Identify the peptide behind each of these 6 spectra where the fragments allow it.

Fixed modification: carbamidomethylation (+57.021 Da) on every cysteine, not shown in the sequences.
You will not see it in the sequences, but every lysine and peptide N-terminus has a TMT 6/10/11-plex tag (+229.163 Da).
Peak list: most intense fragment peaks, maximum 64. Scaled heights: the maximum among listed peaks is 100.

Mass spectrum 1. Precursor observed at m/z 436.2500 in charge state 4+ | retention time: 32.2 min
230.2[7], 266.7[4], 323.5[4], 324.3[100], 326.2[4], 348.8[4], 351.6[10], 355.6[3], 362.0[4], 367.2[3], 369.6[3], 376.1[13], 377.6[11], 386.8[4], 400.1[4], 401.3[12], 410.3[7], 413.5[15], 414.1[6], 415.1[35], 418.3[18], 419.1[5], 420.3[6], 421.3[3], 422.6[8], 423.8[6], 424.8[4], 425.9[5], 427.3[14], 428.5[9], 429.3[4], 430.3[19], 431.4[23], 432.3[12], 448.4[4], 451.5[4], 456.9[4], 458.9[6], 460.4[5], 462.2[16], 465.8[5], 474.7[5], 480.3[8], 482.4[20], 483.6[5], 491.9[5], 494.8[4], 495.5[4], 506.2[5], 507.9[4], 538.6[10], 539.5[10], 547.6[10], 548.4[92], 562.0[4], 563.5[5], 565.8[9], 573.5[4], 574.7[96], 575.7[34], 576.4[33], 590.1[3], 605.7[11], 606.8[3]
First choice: CQVHLLDDRK, 40% or something unlisted, 60%
Peak labels:
230.2[7] "none", 266.7[4] "none", 323.5[4] "none", 324.3[100] "none", 326.2[4] "none", 348.8[4] "none", 351.6[10] "none", 355.6[3] "none", 362.0[4] "none", 367.2[3] "none", 369.6[3] "none", 376.1[13] "y1 or y7 3+", 377.6[11] "b4 2+", 386.8[4] "none", 400.1[4] "none", 401.3[12] "none", 410.3[7] "none", 413.5[15] "none", 414.1[6] "none", 415.1[35] "none", 418.3[18] "none", 419.1[5] "none", 420.3[6] "none", 421.3[3] "none", 422.6[8] "none", 423.8[6] "none", 424.8[4] "none", 425.9[5] "none", 427.3[14] "none", 428.5[9] "none", 429.3[4] "none", 430.3[19] "none", 431.4[23] "none", 432.3[12] "none", 448.4[4] "none", 451.5[4] "none", 456.9[4] "none", 458.9[6] "none", 460.4[5] "none", 462.2[16] "none", 465.8[5] "none", 474.7[5] "none", 480.3[8] "none", 482.4[20] "none", 483.6[5] "none", 491.9[5] "none", 494.8[4] "none", 495.5[4] "none", 506.2[5] "none", 507.9[4] "none", 538.6[10] "none", 539.5[10] "none", 547.6[10] "none", 548.4[92] "b7 2+", 562.0[4] "none", 563.5[5] "none", 565.8[9] "none", 573.5[4] "none", 574.7[96] "none", 575.7[34] "none", 576.4[33] "none", 590.1[3] "none", 605.7[11] "b8 2+", 606.8[3] "none"

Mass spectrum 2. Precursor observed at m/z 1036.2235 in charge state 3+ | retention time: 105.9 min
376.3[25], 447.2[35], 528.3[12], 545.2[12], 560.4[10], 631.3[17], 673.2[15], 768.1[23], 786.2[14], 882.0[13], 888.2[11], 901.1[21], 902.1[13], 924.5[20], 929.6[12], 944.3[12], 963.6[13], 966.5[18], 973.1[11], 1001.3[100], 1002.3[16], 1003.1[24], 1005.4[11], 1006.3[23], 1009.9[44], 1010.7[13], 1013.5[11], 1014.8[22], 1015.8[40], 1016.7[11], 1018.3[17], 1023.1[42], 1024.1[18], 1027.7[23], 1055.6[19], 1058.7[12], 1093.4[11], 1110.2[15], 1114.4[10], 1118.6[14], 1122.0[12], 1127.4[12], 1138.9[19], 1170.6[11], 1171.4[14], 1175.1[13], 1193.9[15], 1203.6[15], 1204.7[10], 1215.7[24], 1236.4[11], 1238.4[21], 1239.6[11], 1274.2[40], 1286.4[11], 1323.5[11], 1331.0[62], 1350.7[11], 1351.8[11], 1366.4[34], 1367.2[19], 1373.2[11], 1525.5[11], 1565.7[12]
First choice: GQIPAEVVPDPVDMPLEMADAAAIAK, 90%
Mods: only the fixed ones
Precursor mass error: -0.3 ppm
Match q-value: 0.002
Protein match: CAP-Gly domain-containing linker protein 4 (Clip4, Q8CI96)
Species: Mus musculus
Peak labels:
376.3[25] "y1", 447.2[35] "y2", 528.3[12] "b3", 545.2[12] "none", 560.4[10] "y3", 631.3[17] "y4", 673.2[15] "none", 768.1[23] "none", 786.2[14] "none", 882.0[13] "none", 888.2[11] "none", 901.1[21] "none", 902.1[13] "none", 924.5[20] "b7", 929.6[12] "none", 944.3[12] "none", 963.6[13] "none", 966.5[18] "none", 973.1[11] "none", 1001.3[100] "none", 1002.3[16] "none", 1003.1[24] "none", 1005.4[11] "none", 1006.3[23] "none", 1009.9[44] "none", 1010.7[13] "none", 1013.5[11] "none", 1014.8[22] "none", 1015.8[40] "none", 1016.7[11] "none", 1018.3[17] "none", 1023.1[42] "none", 1024.1[18] "none", 1027.7[23] "none", 1055.6[19] "none", 1058.7[12] "none", 1093.4[11] "none", 1110.2[15] "b19 2+", 1114.4[10] "none", 1118.6[14] "none", 1122.0[12] "none", 1127.4[12] "none", 1138.9[19] "none", 1170.6[11] "none", 1171.4[14] "none", 1175.1[13] "none", 1193.9[15] "none", 1203.6[15] "none", 1204.7[10] "none", 1215.7[24] "none", 1236.4[11] "none", 1238.4[21] "none", 1239.6[11] "none", 1274.2[40] "b23 2+", 1286.4[11] "none", 1323.5[11] "none", 1331.0[62] "b24 2+", 1350.7[11] "none", 1351.8[11] "none", 1366.4[34] "b25 2+", 1367.2[19] "none", 1373.2[11] "none", 1525.5[11] "none", 1565.7[12] "none"

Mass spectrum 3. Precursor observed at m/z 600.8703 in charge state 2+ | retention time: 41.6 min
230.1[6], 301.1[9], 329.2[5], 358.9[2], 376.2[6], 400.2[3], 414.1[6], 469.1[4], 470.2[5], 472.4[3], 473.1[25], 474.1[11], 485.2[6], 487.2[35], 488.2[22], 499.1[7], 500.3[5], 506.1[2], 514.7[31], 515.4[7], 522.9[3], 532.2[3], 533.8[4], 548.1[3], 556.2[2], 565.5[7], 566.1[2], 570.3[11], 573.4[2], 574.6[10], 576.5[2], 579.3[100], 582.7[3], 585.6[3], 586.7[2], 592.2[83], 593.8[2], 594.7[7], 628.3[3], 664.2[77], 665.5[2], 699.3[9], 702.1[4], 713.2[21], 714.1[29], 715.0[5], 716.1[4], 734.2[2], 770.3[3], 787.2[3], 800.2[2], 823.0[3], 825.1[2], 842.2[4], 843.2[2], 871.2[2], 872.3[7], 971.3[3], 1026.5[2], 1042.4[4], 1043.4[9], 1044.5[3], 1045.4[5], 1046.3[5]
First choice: none found

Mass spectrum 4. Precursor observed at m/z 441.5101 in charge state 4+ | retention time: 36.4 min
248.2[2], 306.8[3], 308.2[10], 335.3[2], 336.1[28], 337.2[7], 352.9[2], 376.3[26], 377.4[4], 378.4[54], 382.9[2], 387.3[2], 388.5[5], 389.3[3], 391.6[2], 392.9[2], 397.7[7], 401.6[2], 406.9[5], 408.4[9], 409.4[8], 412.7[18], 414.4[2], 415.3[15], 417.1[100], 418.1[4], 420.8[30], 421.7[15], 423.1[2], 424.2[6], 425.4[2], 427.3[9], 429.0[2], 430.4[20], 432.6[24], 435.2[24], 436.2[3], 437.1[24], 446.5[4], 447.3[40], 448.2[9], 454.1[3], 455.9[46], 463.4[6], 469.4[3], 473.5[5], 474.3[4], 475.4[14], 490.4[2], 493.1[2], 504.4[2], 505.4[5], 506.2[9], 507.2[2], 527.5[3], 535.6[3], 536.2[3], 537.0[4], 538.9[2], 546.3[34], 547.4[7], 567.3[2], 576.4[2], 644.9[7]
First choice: VKS[Phospho]PGSGHVK, 80% or VKSPGS[Phospho]GHVK, 10% or something unlisted, 10%
The peaks do not settle the modification site.
Peak labels under the best match:
248.2[2] "none", 306.8[3] "none", 308.2[10] "none", 335.3[2] "none", 336.1[28] "none", 337.2[7] "none", 352.9[2] "none", 376.3[26] "y1", 377.4[4] "y1 isotope", 378.4[54] "b3-H3PO4 2+ or y5 2+", 382.9[2] "none", 387.3[2] "none", 388.5[5] "none", 389.3[3] "none", 391.6[2] "none", 392.9[2] "none", 397.7[7] "none", 401.6[2] "none", 406.9[5] "none", 408.4[9] "none", 409.4[8] "none", 412.7[18] "none", 414.4[2] "none", 415.3[15] "none", 417.1[100] "parent-H3PO4 4+", 418.1[4] "none", 420.8[30] "none", 421.7[15] "none", 423.1[2] "none", 424.2[6] "none", 425.4[2] "none", 427.3[9] "none", 429.0[2] "none", 430.4[20] "b8 3+", 432.6[24] "none", 435.2[24] "none", 436.2[3] "none", 437.1[24] "parent-H2O 4+", 446.5[4] "none", 447.3[40] "none", 448.2[9] "none", 454.1[3] "none", 455.9[46] "y7 2+", 463.4[6] "none", 469.4[3] "none", 473.5[5] "none", 474.3[4] "none", 475.4[14] "y2", 490.4[2] "none", 493.1[2] "none", 504.4[2] "none", 505.4[5] "none", 506.2[9] "none", 507.2[2] "none", 527.5[3] "b7-H3PO4 2+", 535.6[3] "none", 536.2[3] "none", 537.0[4] "none", 538.9[2] "none", 546.3[34] "none", 547.4[7] "none", 567.3[2] "none", 576.4[2] "none", 644.9[7] "none"

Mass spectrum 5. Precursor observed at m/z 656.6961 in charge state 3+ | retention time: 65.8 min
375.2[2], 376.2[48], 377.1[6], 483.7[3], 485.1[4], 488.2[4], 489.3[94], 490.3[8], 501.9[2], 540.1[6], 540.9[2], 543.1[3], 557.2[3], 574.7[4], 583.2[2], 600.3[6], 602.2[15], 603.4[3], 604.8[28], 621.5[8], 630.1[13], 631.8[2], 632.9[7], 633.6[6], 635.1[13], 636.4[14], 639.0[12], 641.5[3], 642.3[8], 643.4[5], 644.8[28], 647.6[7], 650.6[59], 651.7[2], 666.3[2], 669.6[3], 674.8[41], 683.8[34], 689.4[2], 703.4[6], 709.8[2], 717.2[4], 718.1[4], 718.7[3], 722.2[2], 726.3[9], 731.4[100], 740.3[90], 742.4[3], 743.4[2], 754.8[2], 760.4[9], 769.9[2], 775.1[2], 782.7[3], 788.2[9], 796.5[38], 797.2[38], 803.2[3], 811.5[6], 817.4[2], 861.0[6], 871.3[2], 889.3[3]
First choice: YWSHYIDIERK, 40% or M[Oxidation]MMVQNASDLLIK, 5% or something unlisted, 55%
Another sequence also explains some of the peaks.
Peak labels under the best match:
375.2[2] "none", 376.2[48] "y1", 377.1[6] "y1 isotope", 483.7[3] "none", 485.1[4] "none", 488.2[4] "none", 489.3[94] "none", 490.3[8] "none", 501.9[2] "none", 540.1[6] "none", 540.9[2] "none", 543.1[3] "none", 557.2[3] "none", 574.7[4] "none", 583.2[2] "none", 600.3[6] "none", 602.2[15] "none", 603.4[3] "none", 604.8[28] "none", 621.5[8] "none", 630.1[13] "none", 631.8[2] "none", 632.9[7] "none", 633.6[6] "none", 635.1[13] "none", 636.4[14] "none", 639.0[12] "none", 641.5[3] "none", 642.3[8] "none", 643.4[5] "none", 644.8[28] "none", 647.6[7] "none", 650.6[59] "parent-H2O 3+", 651.7[2] "none", 666.3[2] "b3", 669.6[3] "none", 674.8[41] "none", 683.8[34] "none", 689.4[2] "none", 703.4[6] "none", 709.8[2] "none", 717.2[4] "none", 718.1[4] "none", 718.7[3] "none", 722.2[2] "none", 726.3[9] "none", 731.4[100] "none", 740.3[90] "none", 742.4[3] "none", 743.4[2] "none", 754.8[2] "none", 760.4[9] "none", 769.9[2] "none", 775.1[2] "none", 782.7[3] "none", 788.2[9] "none", 796.5[38] "none", 797.2[38] "b10 2+", 803.2[3] "none", 811.5[6] "none", 817.4[2] "none", 861.0[6] "none", 871.3[2] "none", 889.3[3] "none"

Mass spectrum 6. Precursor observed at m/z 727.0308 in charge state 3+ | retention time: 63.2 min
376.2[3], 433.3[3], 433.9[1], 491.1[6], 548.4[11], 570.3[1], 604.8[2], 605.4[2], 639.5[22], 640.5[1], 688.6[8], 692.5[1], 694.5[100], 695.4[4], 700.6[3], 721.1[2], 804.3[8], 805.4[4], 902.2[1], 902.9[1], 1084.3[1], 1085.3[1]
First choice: KYDDDIS[Phospho]PSEDK, 85% or something unlisted, 15%
Mods: phosphorylation on S7
Precursor mass error: +0.2 ppm
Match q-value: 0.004
Protein match: Kinesin light chain 1 (Klc1, O88447)
Species: Mus musculus
Peak labels:
376.2[3] "y1", 433.3[3] "b3 2+", 433.9[1] "none", 491.1[6] "y2", 548.4[11] "b5 2+", 570.3[1] "none", 604.8[2] "none", 605.4[2] "none", 639.5[22] "b7-H3PO4 2+", 640.5[1] "none", 688.6[8] "b7 2+", 692.5[1] "none", 694.5[100] "parent-H3PO4 3+", 695.4[4] "none", 700.6[3] "none", 721.1[2] "parent-H2O 3+", 804.3[8] "y5", 805.4[4] "y5 isotope", 902.2[1] "none", 902.9[1] "none", 1084.3[1] "y7", 1085.3[1] "y7 isotope"

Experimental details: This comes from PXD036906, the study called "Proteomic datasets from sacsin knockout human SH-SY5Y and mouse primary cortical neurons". Sample from Mus musculus. Proteolysis was carried out with trypsin. The data were collected using CID fragmentation. Fragments were measured at unit resolution, so match them within 0.5 m/z.